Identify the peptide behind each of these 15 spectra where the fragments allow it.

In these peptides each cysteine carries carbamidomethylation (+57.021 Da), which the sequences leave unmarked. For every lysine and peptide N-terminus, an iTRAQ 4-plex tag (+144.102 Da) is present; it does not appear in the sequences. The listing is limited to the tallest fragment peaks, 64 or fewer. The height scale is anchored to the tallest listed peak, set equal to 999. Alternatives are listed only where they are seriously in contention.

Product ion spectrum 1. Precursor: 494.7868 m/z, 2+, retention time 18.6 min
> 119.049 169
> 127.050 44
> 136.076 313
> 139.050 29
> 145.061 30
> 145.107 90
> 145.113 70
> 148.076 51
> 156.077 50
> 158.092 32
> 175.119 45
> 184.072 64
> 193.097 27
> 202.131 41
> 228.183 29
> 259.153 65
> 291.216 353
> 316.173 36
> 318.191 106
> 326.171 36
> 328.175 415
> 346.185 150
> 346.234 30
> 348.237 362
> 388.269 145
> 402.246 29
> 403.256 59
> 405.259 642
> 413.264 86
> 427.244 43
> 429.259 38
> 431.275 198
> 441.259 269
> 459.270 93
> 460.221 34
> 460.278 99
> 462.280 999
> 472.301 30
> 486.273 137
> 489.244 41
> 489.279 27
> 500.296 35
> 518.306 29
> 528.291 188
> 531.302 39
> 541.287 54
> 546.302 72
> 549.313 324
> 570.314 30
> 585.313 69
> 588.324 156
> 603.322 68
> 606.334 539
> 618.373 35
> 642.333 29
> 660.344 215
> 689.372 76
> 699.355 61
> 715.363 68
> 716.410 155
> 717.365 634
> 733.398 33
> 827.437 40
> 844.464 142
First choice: QINSQVR
Confidence in the match: tentative
Competing matches: QGGLAGSVR (speculative)
More than one sequence is compatible with the scan.
Observed mass: 987.559 Da
Identified fragments for the leading candidate:
716.41 → y6
486.27 → prec-NH3++
585.31 → y5-H2O
603.32 → y5
175.12 → y1
500.30 → b3
158.09 → y1-NH3
472.30 → a3
402.25 → y3
489.28 → y4

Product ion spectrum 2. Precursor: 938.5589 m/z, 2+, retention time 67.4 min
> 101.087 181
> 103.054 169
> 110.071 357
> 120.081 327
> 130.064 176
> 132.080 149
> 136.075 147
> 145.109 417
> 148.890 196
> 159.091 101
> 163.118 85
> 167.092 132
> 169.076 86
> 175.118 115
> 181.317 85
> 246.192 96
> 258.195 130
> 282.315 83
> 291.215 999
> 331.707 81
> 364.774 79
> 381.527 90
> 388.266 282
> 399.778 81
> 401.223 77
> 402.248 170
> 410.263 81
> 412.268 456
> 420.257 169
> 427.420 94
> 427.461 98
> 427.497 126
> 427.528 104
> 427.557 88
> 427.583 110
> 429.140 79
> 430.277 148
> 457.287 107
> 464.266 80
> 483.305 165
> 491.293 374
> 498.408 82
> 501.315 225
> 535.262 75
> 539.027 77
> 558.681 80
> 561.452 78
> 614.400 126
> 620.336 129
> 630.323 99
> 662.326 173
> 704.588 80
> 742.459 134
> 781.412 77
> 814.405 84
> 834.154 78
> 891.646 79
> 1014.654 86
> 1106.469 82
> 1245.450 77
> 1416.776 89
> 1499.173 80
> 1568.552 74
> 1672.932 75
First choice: LATALQKLEEAEK
Confidence in the match: firm
Competing matches: nothing close
Theoretical neutral mass: 1875.1042 Da | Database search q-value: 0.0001 | Observed mass: 1875.103 Da
Identified fragments:
291.22 → y1
412.27 → b3-H2O
145.11 → tag ion
491.29 → y3
501.32 → b4
402.25 → y2-H2O
420.26 → y2
483.31 → b4-H2O
430.28 → b3
742.46 → b6
258.20 → b1
620.34 → y4
614.40 → b5
1014.65 → b7

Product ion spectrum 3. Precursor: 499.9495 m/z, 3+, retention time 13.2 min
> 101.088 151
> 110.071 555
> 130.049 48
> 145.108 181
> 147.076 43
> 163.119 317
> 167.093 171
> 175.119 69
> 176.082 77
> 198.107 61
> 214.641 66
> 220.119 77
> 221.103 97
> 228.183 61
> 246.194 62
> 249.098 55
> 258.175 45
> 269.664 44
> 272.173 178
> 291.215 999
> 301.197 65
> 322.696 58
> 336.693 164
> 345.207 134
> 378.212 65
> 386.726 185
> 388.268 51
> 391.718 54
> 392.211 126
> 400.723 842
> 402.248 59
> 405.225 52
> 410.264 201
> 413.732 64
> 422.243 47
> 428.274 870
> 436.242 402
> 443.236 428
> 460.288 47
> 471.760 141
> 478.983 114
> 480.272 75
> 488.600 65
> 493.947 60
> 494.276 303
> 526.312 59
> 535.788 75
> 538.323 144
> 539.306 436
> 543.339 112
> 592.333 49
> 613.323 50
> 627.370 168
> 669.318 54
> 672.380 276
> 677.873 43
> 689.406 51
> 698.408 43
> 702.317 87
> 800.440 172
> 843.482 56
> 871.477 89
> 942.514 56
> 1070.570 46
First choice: RLEEQAAQHK
Confidence in the match: firm
Competing matches: nothing close
Theoretical neutral mass: 1496.8303 Da | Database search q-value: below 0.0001 | Protein match: Plectin (PLEC, Q15149) | Observed mass: 1496.827 Da
Identified fragments:
291.22 → y1
428.27 → y2
400.72 → b5++
110.07 → immonium H
539.31 → y3-NH3
436.24 → b6++
494.28 → prec-NH3+++
672.38 → b4
410.26 → y2-H2O
145.11 → tag ion
272.17 → b3++
800.44 → b5
627.37 → y4
336.69 → b4++
538.32 → y3-H2O
471.76 → b7++
392.21 → b5-NH3++
543.34 → b3
871.48 → b6
535.79 → b8++
214.64 → y2++
493.95 → prec-H2O+++
526.31 → b3-NH3
843.48 → a6
942.51 → b7
391.72 → b5-H2O++
405.23 → y6-NH3++
1070.57 → b8
698.41 → y5

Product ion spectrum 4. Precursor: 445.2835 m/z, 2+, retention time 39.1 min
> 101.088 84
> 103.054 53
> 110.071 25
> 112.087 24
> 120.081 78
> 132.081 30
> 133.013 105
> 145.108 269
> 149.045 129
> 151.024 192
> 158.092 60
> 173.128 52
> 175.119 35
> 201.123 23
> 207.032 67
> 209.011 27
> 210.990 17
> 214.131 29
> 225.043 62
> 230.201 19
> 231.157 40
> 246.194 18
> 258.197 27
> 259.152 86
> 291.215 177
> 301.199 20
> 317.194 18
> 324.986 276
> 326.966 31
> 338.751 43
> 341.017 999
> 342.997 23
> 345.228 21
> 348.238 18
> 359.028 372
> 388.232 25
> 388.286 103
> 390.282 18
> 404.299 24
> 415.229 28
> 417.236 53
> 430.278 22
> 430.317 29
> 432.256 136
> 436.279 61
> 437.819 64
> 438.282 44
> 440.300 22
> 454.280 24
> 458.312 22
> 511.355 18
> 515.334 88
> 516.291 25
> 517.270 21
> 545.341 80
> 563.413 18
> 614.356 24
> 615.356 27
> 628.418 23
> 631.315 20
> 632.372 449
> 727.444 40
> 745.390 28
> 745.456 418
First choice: LSLGLSR
Confidence in the match: firm
Competing matches: nothing close
Theoretical neutral mass: 888.5515 Da | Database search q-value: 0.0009 | Observed mass: 888.552 Da
Identified fragments:
632.37 → y6
145.11 → tag ion
432.26 → y4
515.33 → b4
545.34 → y5
436.28 → prec-H2O++
158.09 → y1-NH3
175.12 → y1
430.32 → a3
415.23 → y4-NH3
258.20 → b1
615.36 → y6-NH3
112.09 → immonium R-NH3
614.36 → y6-H2O
628.42 → b5
458.31 → b3
440.30 → b3-H2O
345.23 → b2
230.20 → a1

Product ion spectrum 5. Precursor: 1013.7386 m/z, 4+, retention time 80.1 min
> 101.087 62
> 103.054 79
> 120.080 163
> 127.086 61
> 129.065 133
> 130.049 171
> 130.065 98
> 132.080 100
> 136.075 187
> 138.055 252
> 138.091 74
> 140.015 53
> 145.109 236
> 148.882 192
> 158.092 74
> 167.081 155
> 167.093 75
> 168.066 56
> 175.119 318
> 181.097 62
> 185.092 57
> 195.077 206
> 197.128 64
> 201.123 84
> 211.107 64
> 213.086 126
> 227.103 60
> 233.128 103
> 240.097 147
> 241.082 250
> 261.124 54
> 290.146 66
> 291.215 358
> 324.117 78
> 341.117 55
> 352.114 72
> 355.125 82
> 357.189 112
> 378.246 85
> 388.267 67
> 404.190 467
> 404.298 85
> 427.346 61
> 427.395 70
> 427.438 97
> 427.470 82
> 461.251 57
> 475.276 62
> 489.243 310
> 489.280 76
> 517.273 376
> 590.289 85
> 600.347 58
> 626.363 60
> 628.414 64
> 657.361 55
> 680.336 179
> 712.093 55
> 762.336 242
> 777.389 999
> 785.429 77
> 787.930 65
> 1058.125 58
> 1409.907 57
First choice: SQETGDLDVGGLQETDKIIEVEEEQEDPYLNDR
Confidence in the match: good
Competing matches: nothing close
Theoretical neutral mass: 4050.9273 Da | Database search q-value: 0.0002 | Protein match: Fibulin-1 (FBLN1, P23142) | Observed mass: 4050.925 Da
Identified fragments:
777.39 → y6
404.19 → y3
517.27 → y4
175.12 → y1
489.24 → b3
762.34 → b6
145.11 → tag ion
136.08 → immonium Y
680.34 → y5
590.29 → b4
489.28 → internal TDK
158.09 → y1-NH3
290.15 → y2
628.41 → internal KIIE
461.25 → a3

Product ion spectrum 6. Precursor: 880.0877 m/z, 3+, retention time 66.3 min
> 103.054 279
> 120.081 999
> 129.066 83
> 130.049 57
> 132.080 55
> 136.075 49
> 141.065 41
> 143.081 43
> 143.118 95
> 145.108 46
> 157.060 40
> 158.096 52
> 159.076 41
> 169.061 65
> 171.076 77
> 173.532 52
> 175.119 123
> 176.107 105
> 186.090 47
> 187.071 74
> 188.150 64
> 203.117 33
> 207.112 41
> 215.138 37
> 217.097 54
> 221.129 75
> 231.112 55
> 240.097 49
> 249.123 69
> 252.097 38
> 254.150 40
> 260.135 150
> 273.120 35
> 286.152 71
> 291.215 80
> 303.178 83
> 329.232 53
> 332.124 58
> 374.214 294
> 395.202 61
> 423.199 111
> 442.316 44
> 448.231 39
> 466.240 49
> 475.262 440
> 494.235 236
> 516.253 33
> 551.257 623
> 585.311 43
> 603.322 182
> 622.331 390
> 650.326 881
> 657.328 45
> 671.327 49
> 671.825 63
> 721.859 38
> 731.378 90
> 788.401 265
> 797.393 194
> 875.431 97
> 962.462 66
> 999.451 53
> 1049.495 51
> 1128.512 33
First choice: DYAGVFSDAGLTFTSSSGQQTAQR
Confidence in the match: firm
Competing matches: nothing close
Theoretical neutral mass: 2637.2429 Da | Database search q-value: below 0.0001 | Protein match: Complement C3 (C3, P01024) | Observed mass: 2637.241 Da
Identified fragments:
120.08 → immonium F
650.33 → b5
551.26 → b4
475.26 → y4
622.33 → a5
374.21 → y3
788.40 → y7
494.24 → b3
797.39 → b6
603.32 → y5
260.14 → b1
175.12 → y1
423.20 → b2
875.43 → y8
731.38 → y6
129.07 → internal AG
303.18 → y2
221.13 → internal TF-CO
187.07 → internal DA
286.15 → y2-NH3
249.12 → internal TF
962.46 → y9
395.20 → a2
231.11 → internal TF-H2O
999.45 → b8
1049.50 → y10
466.24 → a3
136.08 → immonium Y
145.11 → tag ion
585.31 → y5-H2O
159.08 → internal DA-CO
215.14 → internal LT
273.12 → internal SGQ

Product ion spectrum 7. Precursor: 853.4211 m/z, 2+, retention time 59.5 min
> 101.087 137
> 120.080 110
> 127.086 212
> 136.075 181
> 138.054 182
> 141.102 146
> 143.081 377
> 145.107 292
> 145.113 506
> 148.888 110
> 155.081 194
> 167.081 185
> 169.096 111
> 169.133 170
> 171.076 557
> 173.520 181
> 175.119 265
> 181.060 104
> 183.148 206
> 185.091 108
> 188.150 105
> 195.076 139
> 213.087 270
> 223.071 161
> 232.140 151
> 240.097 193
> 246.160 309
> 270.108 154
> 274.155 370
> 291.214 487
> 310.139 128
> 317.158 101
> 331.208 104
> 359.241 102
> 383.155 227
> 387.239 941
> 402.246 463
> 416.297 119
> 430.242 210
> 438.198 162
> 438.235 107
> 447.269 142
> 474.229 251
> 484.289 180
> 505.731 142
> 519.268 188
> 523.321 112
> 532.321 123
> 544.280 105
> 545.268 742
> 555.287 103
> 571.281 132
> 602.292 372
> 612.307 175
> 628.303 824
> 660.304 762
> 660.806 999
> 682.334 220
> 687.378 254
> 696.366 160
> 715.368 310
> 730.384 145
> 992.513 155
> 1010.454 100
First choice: ELPPDQAEYCIAR
Confidence in the match: firm
Competing matches: nothing close
Theoretical neutral mass: 1704.8263 Da | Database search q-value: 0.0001 | Observed mass: 1704.828 Da
Identified fragments:
660.81 → y11++ iso1
387.24 → b2
660.30 → y11++
274.16 → b1
246.16 → y2
175.12 → y1
682.33 → y5
519.27 → y4
136.08 → immonium Y
484.29 → b3
438.20 → internal PPDQ
696.37 → b5
505.73 → y8++
310.14 → internal PPD
359.24 → y3
1010.45 → y8

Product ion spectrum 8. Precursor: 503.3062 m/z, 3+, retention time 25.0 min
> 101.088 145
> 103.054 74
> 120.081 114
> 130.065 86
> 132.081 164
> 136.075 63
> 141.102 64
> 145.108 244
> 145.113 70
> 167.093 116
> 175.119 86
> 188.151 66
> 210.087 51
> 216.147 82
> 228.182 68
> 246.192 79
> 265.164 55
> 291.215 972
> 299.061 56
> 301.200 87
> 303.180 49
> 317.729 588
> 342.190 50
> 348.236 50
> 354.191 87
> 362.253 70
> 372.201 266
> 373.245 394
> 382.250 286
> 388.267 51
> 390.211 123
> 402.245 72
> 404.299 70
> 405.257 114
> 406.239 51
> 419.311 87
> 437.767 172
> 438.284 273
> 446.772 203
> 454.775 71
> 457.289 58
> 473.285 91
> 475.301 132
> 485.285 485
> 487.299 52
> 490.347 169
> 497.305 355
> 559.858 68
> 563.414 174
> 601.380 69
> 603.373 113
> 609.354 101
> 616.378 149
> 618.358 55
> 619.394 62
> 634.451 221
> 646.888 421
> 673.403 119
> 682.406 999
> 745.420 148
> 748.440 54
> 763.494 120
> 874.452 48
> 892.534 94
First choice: ASSLIEEAKK
Confidence in the match: firm
Competing matches: nothing close
Theoretical neutral mass: 1506.8983 Da | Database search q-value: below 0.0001 | Protein match: Talin-1 (TLN1, Q9Y490) | Observed mass: 1506.897 Da
Identified fragments:
291.22 → y1
317.73 → y3++
485.29 → b4-H2O
646.89 → y9++
373.25 → y4-H2O++
497.31 → prec-H2O+++
382.25 → y4++
372.20 → b3-H2O
145.11 → tag ion
634.45 → y3
446.77 → y5++
563.41 → y2
437.77 → y5-H2O++
616.38 → b5
745.42 → b6
390.21 → b3
763.49 → y4
603.37 → y8++
609.35 → b9++
892.53 → y5
473.29 → internal EAK
216.15 → b1
559.86 → y7++
188.15 → a1
303.18 → b2

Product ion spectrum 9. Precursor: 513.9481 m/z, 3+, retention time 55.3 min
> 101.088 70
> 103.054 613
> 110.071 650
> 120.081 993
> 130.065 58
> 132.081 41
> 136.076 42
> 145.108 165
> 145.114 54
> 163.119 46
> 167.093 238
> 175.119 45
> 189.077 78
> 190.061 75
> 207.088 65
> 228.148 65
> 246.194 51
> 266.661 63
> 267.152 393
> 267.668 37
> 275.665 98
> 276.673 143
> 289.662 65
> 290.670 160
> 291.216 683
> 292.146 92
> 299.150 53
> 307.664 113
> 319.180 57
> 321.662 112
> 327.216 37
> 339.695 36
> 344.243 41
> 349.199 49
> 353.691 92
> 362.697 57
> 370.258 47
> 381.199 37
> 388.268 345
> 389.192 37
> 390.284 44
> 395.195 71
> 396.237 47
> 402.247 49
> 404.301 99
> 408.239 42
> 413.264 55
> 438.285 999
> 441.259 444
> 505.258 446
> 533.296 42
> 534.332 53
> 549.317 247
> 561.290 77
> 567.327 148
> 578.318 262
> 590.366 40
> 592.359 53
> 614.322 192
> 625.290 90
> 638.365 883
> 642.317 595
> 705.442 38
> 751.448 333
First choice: M[+15.9949]VNHFIAEFK
Confidence in the match: firm
Competing matches: nothing close
Theoretical neutral mass: 1538.8159 Da | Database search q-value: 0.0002 | Protein match: Heat shock cognate 71 kDa protein (HSPA8, P11142) | Observed mass: 1538.822 Da
Identified fragments:
438.29 → y2
120.08 → immonium F
638.37 → y4
291.22 → y1
110.07 → immonium H
642.32 → b4
505.26 → b3
441.26 → b3-CH4SO
751.45 → y5
578.32 → b4-CH4SO
549.32 → y3-H2O
614.32 → a4
145.11 → tag ion
567.33 → y3
321.66 → b4++
292.15 → b1
625.29 → b4-NH3
395.20 → b5++
327.22 → b2-CH4SO

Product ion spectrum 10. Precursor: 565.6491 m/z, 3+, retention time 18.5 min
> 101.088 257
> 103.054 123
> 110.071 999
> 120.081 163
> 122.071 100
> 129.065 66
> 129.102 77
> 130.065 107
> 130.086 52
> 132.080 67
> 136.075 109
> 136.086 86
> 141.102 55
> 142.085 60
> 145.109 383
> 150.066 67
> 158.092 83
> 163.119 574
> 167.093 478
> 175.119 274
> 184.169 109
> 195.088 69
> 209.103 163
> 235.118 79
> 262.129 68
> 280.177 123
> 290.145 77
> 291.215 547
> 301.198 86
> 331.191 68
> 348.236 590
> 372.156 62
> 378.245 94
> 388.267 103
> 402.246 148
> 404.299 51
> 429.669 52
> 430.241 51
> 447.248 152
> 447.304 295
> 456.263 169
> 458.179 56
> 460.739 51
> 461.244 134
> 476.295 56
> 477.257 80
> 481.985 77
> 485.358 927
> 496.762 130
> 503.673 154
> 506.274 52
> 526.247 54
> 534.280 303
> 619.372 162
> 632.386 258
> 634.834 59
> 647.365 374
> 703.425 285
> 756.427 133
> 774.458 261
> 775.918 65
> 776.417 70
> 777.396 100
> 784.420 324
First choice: FGQGIHHAAGQVGK
Confidence in the match: firm
Competing matches: nothing close
Theoretical neutral mass: 1693.9256 Da | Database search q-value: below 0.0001 | Protein match: Suprabasin (SBSN, Q6UWP8) | Observed mass: 1693.925 Da
Identified fragments:
110.07 → immonium H
348.24 → y2
291.22 → y1
145.11 → tag ion
647.37 → b5
784.42 → b6
534.28 → b4
447.30 → y3
703.43 → y6
774.46 → y7
632.39 → y5
456.26 → y8++
120.08 → immonium F
209.10 → internal HA
619.37 → a5
461.24 → b7++
756.43 → a6
496.76 → b8++
477.26 → b3
331.19 → b2-H2O
129.07 → internal AG

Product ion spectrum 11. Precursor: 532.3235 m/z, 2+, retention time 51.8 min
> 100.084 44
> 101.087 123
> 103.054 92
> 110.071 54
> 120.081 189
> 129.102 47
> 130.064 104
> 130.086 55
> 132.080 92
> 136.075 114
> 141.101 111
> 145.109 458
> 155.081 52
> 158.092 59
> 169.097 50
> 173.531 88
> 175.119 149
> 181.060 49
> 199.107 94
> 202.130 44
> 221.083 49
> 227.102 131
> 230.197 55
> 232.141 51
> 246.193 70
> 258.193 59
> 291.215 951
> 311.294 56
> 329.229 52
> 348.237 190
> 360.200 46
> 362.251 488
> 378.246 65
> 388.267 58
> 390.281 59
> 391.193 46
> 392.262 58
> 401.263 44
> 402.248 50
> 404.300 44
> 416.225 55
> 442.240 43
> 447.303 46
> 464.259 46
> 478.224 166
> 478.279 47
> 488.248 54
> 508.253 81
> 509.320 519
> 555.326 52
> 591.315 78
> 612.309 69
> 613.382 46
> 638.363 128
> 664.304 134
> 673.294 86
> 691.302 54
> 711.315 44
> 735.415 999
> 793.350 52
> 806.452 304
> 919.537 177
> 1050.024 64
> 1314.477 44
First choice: LAPEFAK
Confidence in the match: firm
Competing matches: nothing close
Theoretical neutral mass: 1062.6317 Da | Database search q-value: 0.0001 | Protein match: Peroxiredoxin-6 (PRDX6, P30041) | Observed mass: 1062.632 Da
Identified fragments:
735.42 → y5
291.22 → y1
509.32 → y3
362.25 → y2
145.11 → tag ion
806.45 → y6
120.08 → immonium F
227.10 → internal PE
638.36 → y4
141.10 → internal AP-CO
199.11 → internal PE-CO
258.19 → b1
230.20 → a1
555.33 → b4
329.23 → b2
169.10 → internal AP

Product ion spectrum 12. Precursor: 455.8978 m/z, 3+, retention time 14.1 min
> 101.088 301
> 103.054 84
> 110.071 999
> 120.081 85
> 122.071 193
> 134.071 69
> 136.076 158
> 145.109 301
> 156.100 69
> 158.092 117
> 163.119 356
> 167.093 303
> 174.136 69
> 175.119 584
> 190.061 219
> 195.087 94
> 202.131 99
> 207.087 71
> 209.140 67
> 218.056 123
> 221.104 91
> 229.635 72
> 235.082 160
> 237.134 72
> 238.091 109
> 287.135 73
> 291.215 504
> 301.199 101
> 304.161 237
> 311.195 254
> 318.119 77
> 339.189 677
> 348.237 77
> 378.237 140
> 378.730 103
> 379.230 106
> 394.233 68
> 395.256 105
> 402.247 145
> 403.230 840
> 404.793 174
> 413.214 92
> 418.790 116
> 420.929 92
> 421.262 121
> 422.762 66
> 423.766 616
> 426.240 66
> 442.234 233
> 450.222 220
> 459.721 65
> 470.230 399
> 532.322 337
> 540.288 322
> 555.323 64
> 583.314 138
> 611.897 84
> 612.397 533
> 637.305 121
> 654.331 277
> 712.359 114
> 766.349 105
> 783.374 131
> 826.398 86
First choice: GHMLENHVER
Confidence in the match: firm
Competing matches: nothing close
Theoretical neutral mass: 1364.6741 Da | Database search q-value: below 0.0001 | Protein match: Inter-alpha-trypsin inhibitor heavy chain H1 (ITIH1, P19827) | Observed mass: 1364.672 Da
Identified fragments:
110.07 → immonium H
403.23 → y3
339.19 → b2
175.12 → y1
470.23 → b3
540.29 → y4
145.11 → tag ion
654.33 → y5
311.20 → a2
304.16 → y2
442.23 → a3
450.22 → prec-NH3+++
583.31 → b4
783.37 → y6
637.31 → y5-NH3
158.09 → y1-NH3
712.36 → b5
766.35 → y6-NH3
202.13 → b1
826.40 → b6
287.14 → y2-NH3
237.13 → internal HV
174.14 → a1
209.14 → internal HV-CO
555.32 → a4

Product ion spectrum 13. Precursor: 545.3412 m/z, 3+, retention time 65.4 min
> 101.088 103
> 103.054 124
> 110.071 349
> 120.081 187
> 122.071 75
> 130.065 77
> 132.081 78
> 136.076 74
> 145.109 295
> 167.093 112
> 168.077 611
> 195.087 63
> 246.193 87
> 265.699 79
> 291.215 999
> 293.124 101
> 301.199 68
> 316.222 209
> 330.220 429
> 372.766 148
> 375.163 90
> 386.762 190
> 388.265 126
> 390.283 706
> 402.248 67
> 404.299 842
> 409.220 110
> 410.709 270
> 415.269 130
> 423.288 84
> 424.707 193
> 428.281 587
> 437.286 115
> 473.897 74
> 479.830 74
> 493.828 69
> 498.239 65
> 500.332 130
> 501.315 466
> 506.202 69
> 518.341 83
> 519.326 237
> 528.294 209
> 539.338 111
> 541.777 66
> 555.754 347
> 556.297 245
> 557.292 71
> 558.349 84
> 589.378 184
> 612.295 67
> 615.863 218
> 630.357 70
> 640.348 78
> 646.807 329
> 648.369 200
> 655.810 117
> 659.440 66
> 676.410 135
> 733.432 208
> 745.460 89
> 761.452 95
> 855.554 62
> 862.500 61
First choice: LKELTLEDLK
Confidence in the match: firm
Competing matches: nothing close
Theoretical neutral mass: 1633.0027 Da | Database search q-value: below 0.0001 | Protein match: Monocyte differentiation antigen CD14 (CD14, P08571) | Observed mass: 1633.002 Da
Identified fragments:
291.22 → y1
404.30 → y2
428.28 → b5-H2O++
501.32 → y3-H2O
330.22 → b3++
145.11 → tag ion
519.33 → y3
615.86 → b8++
648.37 → y4
386.76 → b4++
437.29 → b5++
539.34 → prec-H2O+++
761.45 → y5
558.35 → b7++
265.70 → b2++
630.36 → y4-H2O
493.83 → b6++
402.25 → internal KE
855.55 → b5-H2O
862.50 → y6

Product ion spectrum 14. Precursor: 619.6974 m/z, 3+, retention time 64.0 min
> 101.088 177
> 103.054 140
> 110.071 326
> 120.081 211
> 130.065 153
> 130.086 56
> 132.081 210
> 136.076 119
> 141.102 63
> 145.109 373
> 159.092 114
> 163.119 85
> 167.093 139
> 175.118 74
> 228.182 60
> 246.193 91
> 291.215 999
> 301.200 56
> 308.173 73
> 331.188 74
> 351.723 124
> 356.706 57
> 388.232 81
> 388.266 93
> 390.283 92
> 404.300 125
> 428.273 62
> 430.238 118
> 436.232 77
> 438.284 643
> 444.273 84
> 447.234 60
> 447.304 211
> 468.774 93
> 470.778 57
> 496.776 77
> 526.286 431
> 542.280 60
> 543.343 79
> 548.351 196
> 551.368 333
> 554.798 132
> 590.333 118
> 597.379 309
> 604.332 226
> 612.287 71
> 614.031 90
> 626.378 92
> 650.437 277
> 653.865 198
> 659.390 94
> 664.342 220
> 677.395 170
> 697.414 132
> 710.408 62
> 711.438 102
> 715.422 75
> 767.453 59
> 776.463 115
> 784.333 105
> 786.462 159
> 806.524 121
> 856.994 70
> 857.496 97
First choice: YQLDKDGVVLFK
Confidence in the match: firm
Competing matches: nothing close
Theoretical neutral mass: 1856.0773 Da | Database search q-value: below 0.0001 | Protein match: Protein disulfide-isomerase (P4HB, P07237) | Observed mass: 1856.070 Da
Identified fragments:
291.22 → y1
438.28 → y2
526.29 → b6++
145.11 → tag ion
551.37 → y3
597.38 → y8++
650.44 → y4
604.33 → b8++
664.34 → b4
120.08 → immonium F
653.87 → b9++
554.80 → b7++
806.52 → y6
136.08 → immonium Y
711.44 → y10++
468.77 → b5++
388.23 → internal DK
436.23 → b2
308.17 → b1
710.41 → b10++

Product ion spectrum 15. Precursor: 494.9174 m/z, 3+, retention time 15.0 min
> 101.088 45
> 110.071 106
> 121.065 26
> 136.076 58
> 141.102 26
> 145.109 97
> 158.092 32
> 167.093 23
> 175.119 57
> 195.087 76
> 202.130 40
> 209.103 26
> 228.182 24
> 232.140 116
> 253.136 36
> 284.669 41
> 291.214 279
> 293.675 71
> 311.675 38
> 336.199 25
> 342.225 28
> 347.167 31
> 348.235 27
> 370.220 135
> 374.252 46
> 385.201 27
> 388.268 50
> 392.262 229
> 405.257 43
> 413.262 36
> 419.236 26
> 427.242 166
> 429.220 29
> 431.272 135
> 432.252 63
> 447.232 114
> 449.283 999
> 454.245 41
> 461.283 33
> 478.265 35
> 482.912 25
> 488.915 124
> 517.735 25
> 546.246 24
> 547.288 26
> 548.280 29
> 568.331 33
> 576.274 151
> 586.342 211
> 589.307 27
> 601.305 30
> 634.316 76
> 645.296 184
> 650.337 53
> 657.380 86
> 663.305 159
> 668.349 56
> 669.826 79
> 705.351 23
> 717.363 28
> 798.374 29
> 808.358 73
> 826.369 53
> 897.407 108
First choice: SSQESYAHGTK
Confidence in the match: firm
Competing matches: nothing close
Theoretical neutral mass: 1481.7354 Da | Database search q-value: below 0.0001 | Protein match: Complement factor H (CFH, P08603) | Observed mass: 1481.730 Da
Identified fragments:
449.28 → y3
291.21 → y1
392.26 → y2
586.34 → y4
645.30 → b5-H2O
663.31 → b5
576.27 → b4
431.27 → y3-H2O
488.92 → prec-H2O+++
232.14 → b1
447.23 → b3
897.41 → b7
110.07 → immonium H
145.11 → tag ion
657.38 → y5
195.09 → internal HG
808.36 → b6-H2O
293.68 → y4++
432.25 → y3-NH3
136.08 → immonium Y
826.37 → b6
374.25 → y2-H2O
284.67 → y4-H2O++
454.25 → y7++
568.33 → y4-H2O
429.22 → b3-H2O
548.28 → a4
798.37 → a6
209.10 → internal AH
419.24 → a3
517.74 → b8++
546.25 → b9++
167.09 → internal HG-CO

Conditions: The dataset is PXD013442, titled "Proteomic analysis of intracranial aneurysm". Biological source: Homo sapiens. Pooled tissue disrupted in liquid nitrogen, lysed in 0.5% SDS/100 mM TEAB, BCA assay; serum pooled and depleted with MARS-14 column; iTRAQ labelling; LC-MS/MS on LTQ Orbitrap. Sample conditions: material: brain vessel tissue; groups in itraq mix: control and three intracranial aneurysm subgroups (pooled). Digestion protease: trypsin. Peptides were fragmented with HCD and the spectra were recorded on LTQ Orbitrap.